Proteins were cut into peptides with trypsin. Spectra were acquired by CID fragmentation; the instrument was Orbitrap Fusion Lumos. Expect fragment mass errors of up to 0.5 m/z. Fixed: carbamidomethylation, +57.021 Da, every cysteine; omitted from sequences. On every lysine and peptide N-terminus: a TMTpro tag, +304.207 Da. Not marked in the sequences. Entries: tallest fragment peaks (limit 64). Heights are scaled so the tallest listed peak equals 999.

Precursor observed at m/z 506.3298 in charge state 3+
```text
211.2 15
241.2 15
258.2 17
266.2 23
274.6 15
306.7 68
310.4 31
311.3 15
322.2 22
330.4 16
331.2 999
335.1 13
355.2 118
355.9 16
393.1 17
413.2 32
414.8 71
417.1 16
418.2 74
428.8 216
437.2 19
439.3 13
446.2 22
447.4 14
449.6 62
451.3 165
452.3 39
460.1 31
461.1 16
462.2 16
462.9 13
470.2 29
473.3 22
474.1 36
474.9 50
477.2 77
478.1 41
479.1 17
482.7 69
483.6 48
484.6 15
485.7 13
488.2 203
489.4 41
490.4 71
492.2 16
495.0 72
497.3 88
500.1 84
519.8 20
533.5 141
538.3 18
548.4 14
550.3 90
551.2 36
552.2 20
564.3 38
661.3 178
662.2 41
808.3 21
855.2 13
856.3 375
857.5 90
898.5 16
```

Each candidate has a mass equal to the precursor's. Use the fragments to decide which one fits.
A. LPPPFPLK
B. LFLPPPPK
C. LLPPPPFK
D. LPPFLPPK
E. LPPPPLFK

A; LPPPFPLK.

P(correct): 0.98
Fragment assignments:
451.3	y1 +K
564.3	y2 +L
661.3	y3 +P
331.2	y3(2+)
808.3	y4 +F
550.3	y7(2+) +PPP
418.2	b1 +L
355.2	b4(2+) +PPP
856.3	b5 +F
428.8	b5(2+)
477.2	b6(2+) +P
533.5	b7(2+) +L
497.3	b2-H2O
452.3	y1+i
662.2	y3+i
857.5	b5+i